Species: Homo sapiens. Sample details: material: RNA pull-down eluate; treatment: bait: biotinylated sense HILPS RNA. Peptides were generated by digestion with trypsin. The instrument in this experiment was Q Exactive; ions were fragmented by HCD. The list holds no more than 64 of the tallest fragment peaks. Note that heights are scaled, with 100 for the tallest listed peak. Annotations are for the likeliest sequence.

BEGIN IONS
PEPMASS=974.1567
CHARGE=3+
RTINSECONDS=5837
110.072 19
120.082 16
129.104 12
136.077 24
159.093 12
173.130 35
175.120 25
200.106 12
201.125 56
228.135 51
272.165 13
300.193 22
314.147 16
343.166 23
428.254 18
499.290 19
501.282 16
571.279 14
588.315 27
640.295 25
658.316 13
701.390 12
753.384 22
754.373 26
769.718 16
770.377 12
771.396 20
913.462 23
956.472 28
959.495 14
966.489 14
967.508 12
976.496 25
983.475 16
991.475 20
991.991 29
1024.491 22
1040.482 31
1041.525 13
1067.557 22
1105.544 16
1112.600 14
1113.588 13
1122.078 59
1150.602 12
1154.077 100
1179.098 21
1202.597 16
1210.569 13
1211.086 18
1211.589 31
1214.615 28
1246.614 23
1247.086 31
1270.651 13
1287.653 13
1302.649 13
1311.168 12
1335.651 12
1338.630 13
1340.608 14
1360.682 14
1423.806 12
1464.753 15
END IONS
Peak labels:
| m/z | ion |
|---|---|
| 110.072 | Imm-H |
| 173.130 | a2 |
| 175.120 | y1 |
| 201.125 | b2 |
| 300.193 | b3 |
| 314.147 | int QAN |
| 428.254 | b4 |
| 499.290 | b5 |
| 501.282 | y4 |
| 571.279 | y5-NH3 |
| 588.315 | y5 |
| 701.390 | y6 |
| 959.495 | y17-CH4SO²⁺ |
| 991.475 | y17²⁺ |
| 1041.525 | b19²⁺ |
| 1067.557 | y9 |
| 1105.544 | y19²⁺ |
| 1122.078 | y20-CH4SO²⁺ |
| 1150.602 | y10-CH4SO |
| 1154.077 | y20²⁺ |
| 1179.098 | y21-CH4SO²⁺ |
| 1202.597 | y21-NH3²⁺ |
| 1211.086 | y21²⁺ |
| 1211.589 | y21²⁺+i |
| 1214.615 | y10 |
| 1246.614 | y22²⁺ |
| 1464.753 | y12 |
Candidates, best first:
* SLVQANPEVAMDSIIHM(+15.99)TQHISPTQR selected as M+1 (80%)
* SLVQAN(+0.98)PEVAMDSIIHM(+15.99)TQHISPTQR (10%)
* something else (10%)
Protein: Acetyl-CoA carboxylase 1 (ACACA, Q13085)
Position in protein: 2306-2331
Organism: Homo sapiens